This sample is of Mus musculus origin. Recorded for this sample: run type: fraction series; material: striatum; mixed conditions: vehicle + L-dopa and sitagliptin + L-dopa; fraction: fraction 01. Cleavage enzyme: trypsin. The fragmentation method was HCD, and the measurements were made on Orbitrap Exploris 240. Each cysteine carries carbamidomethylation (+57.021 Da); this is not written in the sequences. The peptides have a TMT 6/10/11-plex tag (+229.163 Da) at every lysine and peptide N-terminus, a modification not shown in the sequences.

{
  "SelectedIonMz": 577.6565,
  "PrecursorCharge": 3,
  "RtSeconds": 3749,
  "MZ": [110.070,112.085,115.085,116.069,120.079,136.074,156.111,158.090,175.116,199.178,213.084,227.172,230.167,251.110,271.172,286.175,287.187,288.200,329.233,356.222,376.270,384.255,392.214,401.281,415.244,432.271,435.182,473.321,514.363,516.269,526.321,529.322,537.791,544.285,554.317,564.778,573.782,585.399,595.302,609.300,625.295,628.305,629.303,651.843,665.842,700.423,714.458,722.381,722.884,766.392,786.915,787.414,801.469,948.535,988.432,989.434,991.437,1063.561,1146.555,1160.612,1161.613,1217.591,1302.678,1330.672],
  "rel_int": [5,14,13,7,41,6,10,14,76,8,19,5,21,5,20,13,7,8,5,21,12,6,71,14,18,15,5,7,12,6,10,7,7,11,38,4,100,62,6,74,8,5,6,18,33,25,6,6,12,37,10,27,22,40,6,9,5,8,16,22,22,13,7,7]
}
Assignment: GQRPDFTDAIILR (prob. 0.99)
Mods: only the fixed ones | Molecular formula: C74[13C]4H128N21[15N]O22 | Theoretical neutral mass: 1729.9678 Da | Bond coverage: 12 of 12 | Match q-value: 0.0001 | Protein: Developmentally-regulated GTP-binding protein 2 (Drg2, Q9QXB9) | Residues: 298-310 | Taxon: Mus musculus | Residues whose order the peaks leave open: none
Peak annotations: 112.085 [imm(R-17)], 120.079 [imm(F)], 158.090 [y1-17], 175.116 [y1], 199.178 [internal II-28], 213.084 [internal PD], 227.172 [internal II], 230.167 [cleaved tag], 271.172 [y2-17], 286.175 [b3^2], 287.187 [b1], 288.200 [y2], 384.255 [y3-17], 392.214 [b5^2], 401.281 [y3], 415.244 [b2], 435.182 [internal FTDA], 514.363 [y4], 516.269 [b7^2], 554.317 [b3-17], 564.778 [b8-18^2], 573.782 [b8^2], 585.399 [y5], 609.300 [b9^2], 665.842 [b10^2], 700.423 [y6], 722.381 [b11^2], 722.884 [y12^2], 766.392 [b5-17], 801.469 [y7], 948.535 [y8], 1063.561 [y9], 1146.555 [b8], 1160.612 [y10], 1161.613 [y10 13C], 1217.591 [b9], 1302.678 [a10], 1330.672 [b10]